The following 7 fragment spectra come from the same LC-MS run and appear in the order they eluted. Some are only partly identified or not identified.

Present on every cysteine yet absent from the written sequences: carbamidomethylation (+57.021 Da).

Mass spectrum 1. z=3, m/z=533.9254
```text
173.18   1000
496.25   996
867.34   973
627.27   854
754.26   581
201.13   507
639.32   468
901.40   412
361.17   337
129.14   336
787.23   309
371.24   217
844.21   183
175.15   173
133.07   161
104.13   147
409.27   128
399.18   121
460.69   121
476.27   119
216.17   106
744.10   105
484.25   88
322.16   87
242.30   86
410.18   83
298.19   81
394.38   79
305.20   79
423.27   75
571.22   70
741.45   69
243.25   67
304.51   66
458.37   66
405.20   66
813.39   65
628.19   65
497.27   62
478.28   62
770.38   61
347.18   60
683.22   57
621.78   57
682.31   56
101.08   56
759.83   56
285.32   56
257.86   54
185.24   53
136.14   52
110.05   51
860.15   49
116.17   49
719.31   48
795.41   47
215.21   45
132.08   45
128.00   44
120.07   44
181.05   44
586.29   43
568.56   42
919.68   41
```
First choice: IKELSQGGCMSSFR, 99%
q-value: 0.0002
Residues whose order the peaks leave open: S5-Q6
Marked peaks: 496.25 -> y4; 627.27 -> y5; 901.40 -> y8; 787.23 -> y6; 371.24 -> b3; 844.21 -> y7; 175.15 -> y1; 104.13 -> imm. M; 409.27 -> y3; 744.10 -> y13²⁺; 484.25 -> b4; 322.16 -> y2; 242.30 -> b2; 305.20 -> y2-NH3; 813.39 -> b8; 628.19 -> y5 iso1; 497.27 -> y4 iso1; 795.41 -> b8-H2O; 120.07 -> imm. F

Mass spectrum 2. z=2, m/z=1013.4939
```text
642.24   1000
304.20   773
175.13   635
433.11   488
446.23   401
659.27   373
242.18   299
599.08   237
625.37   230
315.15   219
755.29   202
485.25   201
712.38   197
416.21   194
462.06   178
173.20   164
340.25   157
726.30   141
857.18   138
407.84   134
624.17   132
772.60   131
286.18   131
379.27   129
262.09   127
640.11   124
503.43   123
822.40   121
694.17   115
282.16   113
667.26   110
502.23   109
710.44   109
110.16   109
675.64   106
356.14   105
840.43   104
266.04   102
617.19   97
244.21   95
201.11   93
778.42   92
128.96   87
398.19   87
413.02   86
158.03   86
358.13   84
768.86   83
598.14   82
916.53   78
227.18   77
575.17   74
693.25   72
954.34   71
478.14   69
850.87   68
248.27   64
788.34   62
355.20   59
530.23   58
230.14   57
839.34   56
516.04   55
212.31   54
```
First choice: SINFLHQVCHDQTPTTK, 99%
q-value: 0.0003
Residues whose order the peaks leave open: S1-I2, V8-T13, T16-K17
Marked peaks: 446.23 -> y4; 315.15 -> b3; 712.38 -> b6; 462.06 -> b4; 173.20 -> a2; 726.30 -> y12²⁺; 822.40 -> b7-H2O; 110.16 -> imm. H; 840.43 -> b7; 201.11 -> b2; 575.17 -> b5; 248.27 -> y2; 530.23 -> y5-NH3; 230.14 -> y2-H2O; 839.34 -> b14²⁺

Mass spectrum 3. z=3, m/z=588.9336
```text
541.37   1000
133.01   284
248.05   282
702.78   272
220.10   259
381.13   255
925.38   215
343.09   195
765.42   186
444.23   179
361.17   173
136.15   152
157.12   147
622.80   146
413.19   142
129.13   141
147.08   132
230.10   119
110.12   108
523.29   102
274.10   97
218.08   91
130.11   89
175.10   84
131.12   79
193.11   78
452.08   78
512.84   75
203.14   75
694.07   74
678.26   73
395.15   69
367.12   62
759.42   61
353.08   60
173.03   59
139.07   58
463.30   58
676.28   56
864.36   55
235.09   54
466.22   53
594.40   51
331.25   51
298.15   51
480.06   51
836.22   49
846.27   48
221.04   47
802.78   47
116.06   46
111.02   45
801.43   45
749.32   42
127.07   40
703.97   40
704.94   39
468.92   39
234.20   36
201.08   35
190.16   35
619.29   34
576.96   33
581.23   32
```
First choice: CSLCGYVCSHPPSLK, 99%
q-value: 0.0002
Residues whose order the peaks leave open: S9-H10, P12-L14
Marked peaks: 541.37 -> y5; 133.01 -> a1; 248.05 -> b2; 702.78 -> y12²⁺; 220.10 -> a2; 925.38 -> y8; 343.09 -> b3-H2O; 765.42 -> y7; 444.23 -> y4; 361.17 -> b3; 136.15 -> imm. Y; 622.80 -> y11²⁺; 129.13 -> y1-H2O; 147.08 -> y1; 230.10 -> b2-H2O; 110.12 -> imm. H; 523.29 -> y5-H2O; 512.84 -> y9²⁺; 759.42 -> y13²⁺; 594.40 -> y10²⁺; 802.78 -> y14²⁺

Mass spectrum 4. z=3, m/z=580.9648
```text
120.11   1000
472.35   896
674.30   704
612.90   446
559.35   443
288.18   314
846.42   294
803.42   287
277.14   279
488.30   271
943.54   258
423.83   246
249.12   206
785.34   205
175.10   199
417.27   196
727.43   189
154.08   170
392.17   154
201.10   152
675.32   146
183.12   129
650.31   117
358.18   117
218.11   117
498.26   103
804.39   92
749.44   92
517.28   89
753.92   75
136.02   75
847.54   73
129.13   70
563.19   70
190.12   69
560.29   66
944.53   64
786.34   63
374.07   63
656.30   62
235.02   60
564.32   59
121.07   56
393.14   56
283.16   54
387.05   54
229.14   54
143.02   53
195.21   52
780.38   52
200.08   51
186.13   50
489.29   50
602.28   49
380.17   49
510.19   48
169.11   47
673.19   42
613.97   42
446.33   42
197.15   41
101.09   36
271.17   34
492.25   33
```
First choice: SM(+15.99)PGKPPGMDPLASALR, 45% / SM(+15.99)PGKPPGMDPIASALR, 45%
The I/L forms fit the peaks equally well.
Marked peaks under the best match: 612.90 -> y12²⁺ or b12²⁺; 288.18 -> y2; 175.10 -> y1; 727.43 -> y7 or b15²⁺; 517.28 -> y5 or b5; 753.92 -> y15²⁺; 235.02 -> b2; 446.33 -> y4; 271.17 -> y2-NH3

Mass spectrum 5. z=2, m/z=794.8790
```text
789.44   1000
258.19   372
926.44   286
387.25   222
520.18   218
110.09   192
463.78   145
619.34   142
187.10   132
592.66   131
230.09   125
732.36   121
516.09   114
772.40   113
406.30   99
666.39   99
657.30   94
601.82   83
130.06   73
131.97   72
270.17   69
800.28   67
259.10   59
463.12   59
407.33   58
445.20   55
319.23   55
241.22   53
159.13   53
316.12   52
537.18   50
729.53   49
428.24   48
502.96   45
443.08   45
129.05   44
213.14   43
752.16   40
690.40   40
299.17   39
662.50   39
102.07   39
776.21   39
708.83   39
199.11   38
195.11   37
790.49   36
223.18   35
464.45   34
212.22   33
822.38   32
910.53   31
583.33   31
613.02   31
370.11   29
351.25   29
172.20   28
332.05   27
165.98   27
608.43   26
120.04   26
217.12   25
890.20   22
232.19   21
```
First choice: AWEEFHGLVNSSGR, 99%
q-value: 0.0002
Residues whose order the peaks leave open: A1-W2, G13-R14
Marked peaks: 789.44 -> y8; 258.19 -> b2; 926.44 -> y9; 387.25 -> b3; 520.18 -> y5; 110.09 -> imm. H; 463.78 -> y9²⁺; 619.34 -> y6; 230.09 -> a2; 732.36 -> y7; 516.09 -> b4; 772.40 -> a6 or y8-NH3; 406.30 -> y4; 666.39 -> y12²⁺; 657.30 -> y12-H2O²⁺; 601.82 -> y11²⁺; 800.28 -> b6; 319.23 -> y3; 159.13 -> imm. W; 790.49 -> y8 iso1; 120.04 -> imm. F; 232.19 -> y2

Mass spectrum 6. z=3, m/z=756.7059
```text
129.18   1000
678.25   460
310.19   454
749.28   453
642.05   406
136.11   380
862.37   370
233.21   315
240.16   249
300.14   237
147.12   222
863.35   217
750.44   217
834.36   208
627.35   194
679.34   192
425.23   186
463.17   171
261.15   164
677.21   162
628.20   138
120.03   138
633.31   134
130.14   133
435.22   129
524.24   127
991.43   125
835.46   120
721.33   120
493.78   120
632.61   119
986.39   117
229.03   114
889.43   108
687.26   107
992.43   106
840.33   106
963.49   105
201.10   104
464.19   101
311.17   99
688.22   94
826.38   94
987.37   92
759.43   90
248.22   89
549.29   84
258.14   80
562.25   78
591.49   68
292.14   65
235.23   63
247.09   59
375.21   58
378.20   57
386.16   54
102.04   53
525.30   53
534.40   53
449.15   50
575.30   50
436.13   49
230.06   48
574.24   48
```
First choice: RASAYEALEKYPMAYVDYK, 99%
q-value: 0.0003
Residues whose order the peaks leave open: R1-A4, M13-A14
Marked peaks: 129.18 -> a1 or y1-H2O; 678.25 -> b6; 310.19 -> y2; 749.28 -> b7; 642.05 -> b11²⁺; 136.11 -> imm. Y; 862.37 -> b8; 147.12 -> y1; 863.35 -> b8 iso1; 750.44 -> b7 iso1; 679.34 -> b6 iso1; 425.23 -> y3; 524.24 -> y4; 991.43 -> b9; 721.33 -> a7; 493.78 -> y8²⁺; 986.39 -> y8; 889.43 -> y7; 687.26 -> y5; 987.37 -> y8 iso1; 549.29 -> b5; 292.14 -> y2-H2O; 375.21 -> b7²⁺; 386.16 -> b4; 525.30 -> y4 iso1; 575.30 -> y9²⁺; 574.24 -> y14³⁺

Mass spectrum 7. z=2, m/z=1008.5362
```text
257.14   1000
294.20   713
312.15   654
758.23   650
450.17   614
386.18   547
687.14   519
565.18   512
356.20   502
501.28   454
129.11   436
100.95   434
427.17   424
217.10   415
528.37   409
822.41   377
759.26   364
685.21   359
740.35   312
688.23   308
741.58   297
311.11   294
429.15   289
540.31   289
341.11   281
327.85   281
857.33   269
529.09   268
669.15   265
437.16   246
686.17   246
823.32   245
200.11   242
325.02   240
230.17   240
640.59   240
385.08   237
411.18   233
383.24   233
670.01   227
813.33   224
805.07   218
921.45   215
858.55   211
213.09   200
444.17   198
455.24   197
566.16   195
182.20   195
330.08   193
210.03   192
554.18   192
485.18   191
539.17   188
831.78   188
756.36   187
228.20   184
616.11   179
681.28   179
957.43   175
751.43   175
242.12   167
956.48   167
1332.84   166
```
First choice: GAQVTDIVVLVVAADDGVM(+15.99)K, 99%
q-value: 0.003
Residues whose order the peaks leave open: G1-A2, T5-V11, A14-D15, G17-V18, M19-K20
Marked peaks: 257.14 -> b3; 294.20 -> y2; 450.17 -> y4; 565.18 -> y5; 356.20 -> b4; 129.11 -> b2; 100.95 -> a2; 822.41 -> y8; 823.32 -> y8 iso1; 921.45 -> y9; 566.16 -> y5 iso1; 554.18 -> b6-H2O; 756.36 -> a8; 751.43 -> y7

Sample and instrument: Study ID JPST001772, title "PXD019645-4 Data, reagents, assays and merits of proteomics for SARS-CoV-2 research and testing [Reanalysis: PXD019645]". Protease used: trypsin. The spectra were recorded on Orbitrap Fusion Lumos. MS2 resolution: low (0.5 m/z tolerance).